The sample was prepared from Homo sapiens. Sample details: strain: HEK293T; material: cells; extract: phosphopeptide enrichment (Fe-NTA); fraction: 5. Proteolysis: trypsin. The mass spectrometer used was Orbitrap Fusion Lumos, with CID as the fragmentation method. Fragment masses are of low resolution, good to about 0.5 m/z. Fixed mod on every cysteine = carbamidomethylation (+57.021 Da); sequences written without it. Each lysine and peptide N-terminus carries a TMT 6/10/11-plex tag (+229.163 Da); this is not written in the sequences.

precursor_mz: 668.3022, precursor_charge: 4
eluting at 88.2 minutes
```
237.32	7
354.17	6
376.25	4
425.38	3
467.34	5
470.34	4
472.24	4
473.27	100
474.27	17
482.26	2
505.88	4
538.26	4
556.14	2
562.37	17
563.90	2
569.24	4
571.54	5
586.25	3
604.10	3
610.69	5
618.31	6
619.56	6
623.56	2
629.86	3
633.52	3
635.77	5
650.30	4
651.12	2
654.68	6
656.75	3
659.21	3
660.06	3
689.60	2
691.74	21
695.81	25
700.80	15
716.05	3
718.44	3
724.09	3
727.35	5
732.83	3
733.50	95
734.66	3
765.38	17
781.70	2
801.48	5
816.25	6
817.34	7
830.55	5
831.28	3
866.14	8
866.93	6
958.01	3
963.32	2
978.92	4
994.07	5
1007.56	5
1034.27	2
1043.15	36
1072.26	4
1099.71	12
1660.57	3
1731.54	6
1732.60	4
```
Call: DNDS[Phospho]ESDYM[Oxidation]FMAPGAGAIPK (about even, 50%); DNDSES[Phospho]DYM[Oxidation]FMAPGAGAIPK (about even, 40%)
The fragments leave the site open.
Taxon: Homo sapiens
Neutral mass: 2669.180 Da
Peaks accounted for under the best match: y2 = 473.27; b17++ = 1043.15; b9++ = 691.74; y10-H2O++ = 562.37; y2 M+1 = 474.27; b10++ = 765.38; b18-H3PO4+++ = 700.80; b18++ = 1099.71; y2++ = 237.32; b12-H3PO4++ = 817.34; b12 = 1731.54; b16++ = 1007.56; b17-H3PO4++ = 994.07; y10++ = 571.54; b15++ = 978.92; y9++ = 505.88; y1 = 376.25; b7 = 1072.26; b12 M+1 = 1732.60; b11 = 1660.57; y3 = 586.25; y12++ = 718.44; b11-H3PO4++ = 781.70